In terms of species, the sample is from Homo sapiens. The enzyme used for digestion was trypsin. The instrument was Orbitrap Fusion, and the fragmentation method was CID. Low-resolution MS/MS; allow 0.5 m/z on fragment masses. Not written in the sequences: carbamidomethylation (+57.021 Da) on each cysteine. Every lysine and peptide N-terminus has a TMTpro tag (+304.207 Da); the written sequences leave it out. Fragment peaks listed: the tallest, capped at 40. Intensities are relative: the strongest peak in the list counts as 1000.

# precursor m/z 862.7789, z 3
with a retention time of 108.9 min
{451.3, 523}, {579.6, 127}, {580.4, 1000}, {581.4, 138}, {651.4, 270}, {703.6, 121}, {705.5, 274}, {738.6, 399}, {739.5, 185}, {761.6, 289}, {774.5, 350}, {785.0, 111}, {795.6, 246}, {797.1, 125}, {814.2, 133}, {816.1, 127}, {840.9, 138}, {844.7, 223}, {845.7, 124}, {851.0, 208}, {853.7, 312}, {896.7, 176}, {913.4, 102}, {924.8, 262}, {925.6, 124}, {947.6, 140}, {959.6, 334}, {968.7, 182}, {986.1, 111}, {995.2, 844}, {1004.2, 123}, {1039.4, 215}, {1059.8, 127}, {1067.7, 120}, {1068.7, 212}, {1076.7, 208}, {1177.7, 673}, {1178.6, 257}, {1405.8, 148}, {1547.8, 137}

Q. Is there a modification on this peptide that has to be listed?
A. None.

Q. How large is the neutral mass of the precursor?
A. 2585.315 Da [(m/z − 1.00728) × 3].

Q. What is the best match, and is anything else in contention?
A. TELLGEETPMAADEGSAEK [0.99]

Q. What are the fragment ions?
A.
  451.3 y1
  580.4 y2
  581.4 y2+i
  651.4 y3
  703.6 b10^2
  705.5 y11^2
  738.6 y4
  739.5 y4+i
  761.6 b4
  774.5 b12^2
  795.6 y5
  896.7 b14^2
  913.4 y15^2
  947.6 b6
  959.6 b16-H2O^2
  968.7 b16^2
  995.2 b17-H2O^2
  1004.2 b17^2
  1059.8 b18-H2O^2
  1068.7 b18^2
  1076.7 b7
  1177.7 b8
  1178.6 b8+i
  1405.8 b10
  1547.8 b12

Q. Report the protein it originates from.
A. Histone-lysine N-methyltransferase EHMT1 (EHMT1, Q9H9B1), residues 23 to 41.

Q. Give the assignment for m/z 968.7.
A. The peak at m/z 968.7 is the ion b16^2, which here means the first 16 residues (TELLGEETPMAADEGS), charge 2+.

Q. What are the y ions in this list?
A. y1, y2, y3, y4, y5, y11 and y15.